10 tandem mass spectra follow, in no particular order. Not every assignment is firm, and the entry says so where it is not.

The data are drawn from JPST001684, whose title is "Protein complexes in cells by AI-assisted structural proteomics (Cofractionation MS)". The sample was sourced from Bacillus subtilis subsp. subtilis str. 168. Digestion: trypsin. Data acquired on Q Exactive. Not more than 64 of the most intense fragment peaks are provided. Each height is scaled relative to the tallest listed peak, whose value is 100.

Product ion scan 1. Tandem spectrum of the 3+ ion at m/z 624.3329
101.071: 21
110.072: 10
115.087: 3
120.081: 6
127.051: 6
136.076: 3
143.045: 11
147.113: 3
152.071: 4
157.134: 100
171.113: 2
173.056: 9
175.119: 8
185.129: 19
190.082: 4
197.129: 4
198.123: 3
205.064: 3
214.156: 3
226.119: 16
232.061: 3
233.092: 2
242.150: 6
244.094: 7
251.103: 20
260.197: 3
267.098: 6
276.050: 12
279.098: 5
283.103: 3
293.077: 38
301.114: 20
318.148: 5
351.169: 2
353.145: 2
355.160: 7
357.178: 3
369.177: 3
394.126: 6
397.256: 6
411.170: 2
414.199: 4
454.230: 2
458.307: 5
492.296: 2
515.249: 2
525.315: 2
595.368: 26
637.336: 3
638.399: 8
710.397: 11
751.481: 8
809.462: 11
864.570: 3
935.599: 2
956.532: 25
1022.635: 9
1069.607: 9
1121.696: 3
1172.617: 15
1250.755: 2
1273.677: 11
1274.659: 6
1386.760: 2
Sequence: AIGDQLTCIFVDHGLLR
Estimated confidence: 90%
Alternatives: none
Assignments: a2 = 157.13, y5 = 595.37, y8 = 956.53, immonium Q = 101.07, GDQ internal = 301.11, b2 = 185.13, y10 = 1172.62, y7 = 809.46, y11 = 1273.68, y6 = 710.40, immonium H = 110.07, GD internal = 173.06, y9 = 1069.61, y1 = 175.12, DQ internal = 244.09, b3 = 242.15, immonium F = 120.08, y4 = 458.31, LTC internal = 318.15, IGDQ internal = 414.20, TC internal = 205.06, a3 = 214.16, b4 = 357.18, y11++ = 637.34, y12 = 1386.76, IG internal = 171.11

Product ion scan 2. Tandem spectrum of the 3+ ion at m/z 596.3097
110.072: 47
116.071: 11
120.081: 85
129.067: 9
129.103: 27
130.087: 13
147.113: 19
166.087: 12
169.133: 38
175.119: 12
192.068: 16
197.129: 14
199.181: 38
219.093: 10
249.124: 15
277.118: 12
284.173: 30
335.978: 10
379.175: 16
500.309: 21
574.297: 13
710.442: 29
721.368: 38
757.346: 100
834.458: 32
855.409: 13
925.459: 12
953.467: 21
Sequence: AAVRDEDPVLFFE[+14.0157]HK
Estimated confidence: 40%
Alternatives: none
Assignments: b7 = 757.35, immonium F = 120.08, immonium H = 110.07, PV-CO internal = 169.13, y5 = 721.37, y6 = 834.46, y2 = 284.17, y1-H2O = 129.10, b9 = 953.47, y1 = 147.11, b7++ = 379.18, PV internal = 197.13, y4 = 574.30, y1-NH3 = 130.09

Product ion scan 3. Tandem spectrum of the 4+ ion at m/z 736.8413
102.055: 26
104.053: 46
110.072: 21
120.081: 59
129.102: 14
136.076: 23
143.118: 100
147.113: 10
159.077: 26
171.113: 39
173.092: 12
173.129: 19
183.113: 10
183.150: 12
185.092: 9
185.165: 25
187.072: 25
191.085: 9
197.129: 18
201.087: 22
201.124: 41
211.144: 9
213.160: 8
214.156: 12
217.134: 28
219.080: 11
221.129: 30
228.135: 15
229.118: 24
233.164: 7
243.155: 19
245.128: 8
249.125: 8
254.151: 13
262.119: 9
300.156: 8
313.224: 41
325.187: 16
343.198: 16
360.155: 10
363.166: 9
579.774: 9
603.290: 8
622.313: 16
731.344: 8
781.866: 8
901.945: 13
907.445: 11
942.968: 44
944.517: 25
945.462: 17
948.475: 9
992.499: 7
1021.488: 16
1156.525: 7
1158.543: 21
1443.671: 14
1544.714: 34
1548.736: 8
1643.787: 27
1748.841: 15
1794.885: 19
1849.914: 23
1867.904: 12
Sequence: GIMSPFDESMTSLNLYHNGIDFYHR
Estimated confidence: 90%
Alternatives: none
Matched intensity: 36%
Order not shown by the fragments: G1-I2, M3-F6, D7-M10, S12-L13, N14-Y16, G19-D21, F22-R25
Assignments: a2 = 143.12, immonium F = 120.08, immonium M = 104.05, b2 = 171.11, immonium E = 102.06, immonium Y = 136.08, y15 = 1849.91, y9 = 1158.54, immonium H = 110.07, y8 = 1021.49, y4 = 622.31, y14 = 1748.84, y7 = 907.45, PFD internal = 360.16, y9++ = 579.77, y12 = 1548.74, y19++ = 1156.53

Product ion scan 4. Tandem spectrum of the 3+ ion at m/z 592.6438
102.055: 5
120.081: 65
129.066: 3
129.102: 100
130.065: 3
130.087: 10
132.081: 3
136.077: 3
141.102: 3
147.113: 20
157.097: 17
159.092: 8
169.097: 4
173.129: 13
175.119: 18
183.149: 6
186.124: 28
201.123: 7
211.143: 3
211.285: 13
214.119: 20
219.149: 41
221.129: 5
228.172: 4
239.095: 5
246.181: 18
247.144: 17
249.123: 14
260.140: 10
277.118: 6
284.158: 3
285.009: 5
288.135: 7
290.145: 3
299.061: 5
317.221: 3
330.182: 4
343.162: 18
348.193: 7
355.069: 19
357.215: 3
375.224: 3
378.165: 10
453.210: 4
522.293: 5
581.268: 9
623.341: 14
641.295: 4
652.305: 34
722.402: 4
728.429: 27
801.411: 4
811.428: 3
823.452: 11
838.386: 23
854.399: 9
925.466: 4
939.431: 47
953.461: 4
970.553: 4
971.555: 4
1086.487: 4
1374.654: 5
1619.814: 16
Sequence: GVE[+14.0157]ERPDGVTVTFEVK
Estimated confidence: 25%
Alternatives: GVEE[+14.0157]RPDGVTVTFEVK (confidence 25%); GVEER[+14.0157]PDGVTVTFEVK (confidence 20%); GVEERPD[+14.0157]GVTVTFEVK (confidence 15%)
The peaks do not settle the modification site.
Assignments (top candidate): a2 = 129.10, immonium F = 120.08, y1 = 147.11, y2 = 246.18, b2 = 157.10, y14 = 1619.81, y5 = 623.34, y7 = 823.45, y1-NH3 = 130.09, TFE internal = 378.17, b8 = 854.40, VTF internal = 348.19, y4 = 522.29, immonium E = 102.06, VTF-H2O internal = 330.18, b9 = 953.46, y2-H2O = 228.17, a9 = 925.47, y6 = 722.40, y14-H2O++ = 801.41, y3 = 375.22, y3-H2O = 357.22

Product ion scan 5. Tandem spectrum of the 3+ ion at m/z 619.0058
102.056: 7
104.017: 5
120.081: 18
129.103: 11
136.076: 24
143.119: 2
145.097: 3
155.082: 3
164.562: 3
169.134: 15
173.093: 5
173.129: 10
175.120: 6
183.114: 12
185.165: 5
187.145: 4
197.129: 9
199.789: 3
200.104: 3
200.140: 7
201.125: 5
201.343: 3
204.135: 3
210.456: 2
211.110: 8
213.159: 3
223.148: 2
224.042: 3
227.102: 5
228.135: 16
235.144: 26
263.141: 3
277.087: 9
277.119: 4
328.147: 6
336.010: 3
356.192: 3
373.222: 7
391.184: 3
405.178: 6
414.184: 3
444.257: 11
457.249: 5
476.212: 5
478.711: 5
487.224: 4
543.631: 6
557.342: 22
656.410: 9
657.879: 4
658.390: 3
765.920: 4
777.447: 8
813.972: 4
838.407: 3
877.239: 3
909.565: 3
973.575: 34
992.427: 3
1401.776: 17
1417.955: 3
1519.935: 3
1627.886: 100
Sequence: INPESPNIQAIVIAPTR, carrying a sodium ion in place of a proton (+21.982 Da) at an undetermined site
Estimated confidence: 90%
Alternatives: none
Assignments: y15 = 1627.89, y5 = 557.34, b2 = 228.14, y4 = 444.26, y6 = 656.41, b2-NH3 = 211.11, a2 = 200.14, y3 = 373.22, y1 = 175.12, b4 = 476.21, y14++ = 765.92, y3-NH3 = 356.19

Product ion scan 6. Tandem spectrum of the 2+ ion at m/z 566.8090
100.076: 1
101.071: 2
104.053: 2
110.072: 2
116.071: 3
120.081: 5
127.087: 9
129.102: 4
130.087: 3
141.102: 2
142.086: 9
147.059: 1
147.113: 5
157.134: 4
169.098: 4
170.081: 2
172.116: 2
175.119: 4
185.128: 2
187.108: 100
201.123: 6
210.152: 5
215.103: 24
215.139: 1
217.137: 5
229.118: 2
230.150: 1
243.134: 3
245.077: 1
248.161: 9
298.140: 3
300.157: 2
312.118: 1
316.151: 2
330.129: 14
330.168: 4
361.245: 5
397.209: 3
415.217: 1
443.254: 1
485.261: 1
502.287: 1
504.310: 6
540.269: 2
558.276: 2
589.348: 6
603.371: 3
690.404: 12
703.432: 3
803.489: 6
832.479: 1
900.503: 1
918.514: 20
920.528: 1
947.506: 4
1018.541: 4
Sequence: DVDLSVE[+14.0157]LTK
Estimated confidence: 90%
Alternatives: none
Matched intensity: 70%
Order not shown by the fragments: D1-V2, V6-E7
Assignments: a2 = 187.11, b2 = 215.10, y8 = 918.51, b3 = 330.13, y6 = 690.40, y2 = 248.16, LS internal = 201.12, y7 = 803.49, y3 = 361.25, y1 = 147.11, y1-H2O = 129.10, SVE[+14.0157] internal = 330.17, y1-NH3 = 130.09, DLS-H2O internal = 298.14, y5 = 603.37, VE[+14.0157] internal = 243.13, DLS internal = 316.15, DL internal = 229.12, b3-H2O = 312.12, y8-H2O = 900.50, VDLS internal = 415.22, LSVE[+14.0157] internal = 443.25, LT internal = 215.14, y2-H2O = 230.15

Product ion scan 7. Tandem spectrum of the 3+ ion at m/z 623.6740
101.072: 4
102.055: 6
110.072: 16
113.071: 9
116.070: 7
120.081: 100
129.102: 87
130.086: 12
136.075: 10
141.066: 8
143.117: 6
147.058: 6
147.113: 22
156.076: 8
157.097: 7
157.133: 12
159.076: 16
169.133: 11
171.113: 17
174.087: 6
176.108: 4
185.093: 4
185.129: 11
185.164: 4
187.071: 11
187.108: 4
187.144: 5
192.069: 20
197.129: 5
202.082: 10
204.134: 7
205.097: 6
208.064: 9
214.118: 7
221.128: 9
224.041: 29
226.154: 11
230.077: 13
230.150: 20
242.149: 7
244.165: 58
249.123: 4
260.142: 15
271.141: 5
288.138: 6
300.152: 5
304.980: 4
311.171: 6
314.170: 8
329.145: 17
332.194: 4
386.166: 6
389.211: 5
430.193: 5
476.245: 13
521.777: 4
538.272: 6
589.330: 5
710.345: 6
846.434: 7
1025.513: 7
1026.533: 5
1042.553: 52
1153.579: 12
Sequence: LGVNDVTKPVNE[+14.0157]LSGGQK
Estimated confidence: 40%
Alternatives: none
Assignments: y1-H2O = 129.10, y10 = 1042.55, y1 = 147.11, b2 = 171.11, y5 = 476.25, y1-NH3 = 130.09, y10-NH3 = 1025.51, y8 = 846.43, a2 = 143.12, y6 = 589.33, y4 = 389.21, immonium Q = 101.07, y10++ = 521.78, y3 = 332.19

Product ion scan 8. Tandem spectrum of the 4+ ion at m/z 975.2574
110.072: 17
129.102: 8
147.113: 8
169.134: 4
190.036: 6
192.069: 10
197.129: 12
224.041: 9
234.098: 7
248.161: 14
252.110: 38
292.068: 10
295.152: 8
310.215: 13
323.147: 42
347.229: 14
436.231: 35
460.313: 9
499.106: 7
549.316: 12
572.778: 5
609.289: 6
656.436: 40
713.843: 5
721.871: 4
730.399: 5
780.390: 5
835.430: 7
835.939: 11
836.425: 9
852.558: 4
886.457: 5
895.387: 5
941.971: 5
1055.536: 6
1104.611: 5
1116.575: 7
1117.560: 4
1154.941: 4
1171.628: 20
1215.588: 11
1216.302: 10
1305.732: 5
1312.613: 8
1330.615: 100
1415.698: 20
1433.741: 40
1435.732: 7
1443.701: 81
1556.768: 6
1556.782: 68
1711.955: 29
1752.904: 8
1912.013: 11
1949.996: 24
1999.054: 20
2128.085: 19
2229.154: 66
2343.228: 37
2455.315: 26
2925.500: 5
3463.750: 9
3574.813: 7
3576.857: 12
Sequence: GGHAIITADHGNADILITESGE[+14.0157]PHTAHTTNPVPVIVTK
Estimated confidence: 65%
Alternatives: GGHAIITADHGNADILITE[+14.0157]SGEPHTAHTTNPVPVIVTK (confidence 20%)
The peaks do not settle the modification site.
Assignments (top candidate): b14 = 1330.62, b15 = 1443.70, b16 = 1556.78, y21 = 2229.15, b4 = 323.15, y6 = 656.44, b3 = 252.11, b5 = 436.23, y16 = 1711.96, y23 = 2455.32, y19 = 1999.05, a15 = 1415.70, y22++ = 1171.63, y20 = 2128.09, immonium H = 110.07, y2 = 248.16, y3 = 347.23, PVI internal = 310.22, PV internal = 197.13, b6 = 549.32, y18 = 1912.01, b13 = 1215.59, y35+++ = 1216.30, y4 = 460.31, b9 = 836.43, b14-H2O = 1312.61, y1-H2O = 129.10, b18-H2O = 1752.90, a4 = 295.15, y1 = 147.11, b17++ = 835.43, b3-H2O = 234.10, b19-NH3++ = 941.97, y28 = 2925.50, b15-NH3++ = 713.84, b12++ = 572.78, PV-CO internal = 169.13, y8 = 852.56, y33+++ = 1154.94

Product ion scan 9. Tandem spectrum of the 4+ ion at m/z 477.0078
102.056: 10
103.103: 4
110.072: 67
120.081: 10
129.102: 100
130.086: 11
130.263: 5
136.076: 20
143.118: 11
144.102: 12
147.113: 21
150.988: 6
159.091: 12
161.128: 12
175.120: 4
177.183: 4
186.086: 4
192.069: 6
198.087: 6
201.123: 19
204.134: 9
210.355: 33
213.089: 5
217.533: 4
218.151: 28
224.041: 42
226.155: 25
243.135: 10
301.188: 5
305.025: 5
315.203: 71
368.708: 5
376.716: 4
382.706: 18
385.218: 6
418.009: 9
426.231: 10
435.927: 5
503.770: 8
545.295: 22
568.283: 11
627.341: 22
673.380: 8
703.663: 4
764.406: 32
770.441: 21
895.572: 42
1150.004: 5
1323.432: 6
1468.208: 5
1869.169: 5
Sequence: DIRIEHIEEPKTE[+14.0157]PGK
Estimated confidence: 45%
Alternatives: none
Assignments: y1-H2O = 129.10, immonium H = 110.07, b6 = 764.41, b5 = 627.34, y5 = 545.30, y7 = 770.44, y1 = 147.11, a2 = 201.12, b6++ = 382.71, y1-NH3 = 130.09, b9++ = 568.28, y4-H2O = 426.23, immonium E = 102.06, y2 = 204.13, b8++ = 503.77, y6 = 673.38, b3 = 385.22, y3 = 301.19, y7-H2O++ = 376.72

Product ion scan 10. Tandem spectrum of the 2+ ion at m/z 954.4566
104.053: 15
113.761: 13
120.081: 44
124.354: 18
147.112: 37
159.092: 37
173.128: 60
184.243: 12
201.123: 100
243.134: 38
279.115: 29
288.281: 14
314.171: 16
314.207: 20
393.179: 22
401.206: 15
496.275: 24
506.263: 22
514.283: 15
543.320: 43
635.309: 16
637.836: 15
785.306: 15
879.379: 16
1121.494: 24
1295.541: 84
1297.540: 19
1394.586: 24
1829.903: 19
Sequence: SLIEAVC[+71.0371]ELDEELMDK
Estimated confidence: 90%
Alternatives: none
Assignments: b2 = 201.12, y10 = 1295.54, a2 = 173.13, IE internal = 243.13, y1 = 147.11, b5-H2O = 496.28, y9 = 1121.49, y3 = 393.18, y4 = 506.26, b3 = 314.21, IEA internal = 314.17, y7 = 879.38, y5 = 635.31, b5 = 514.28, immonium M = 104.05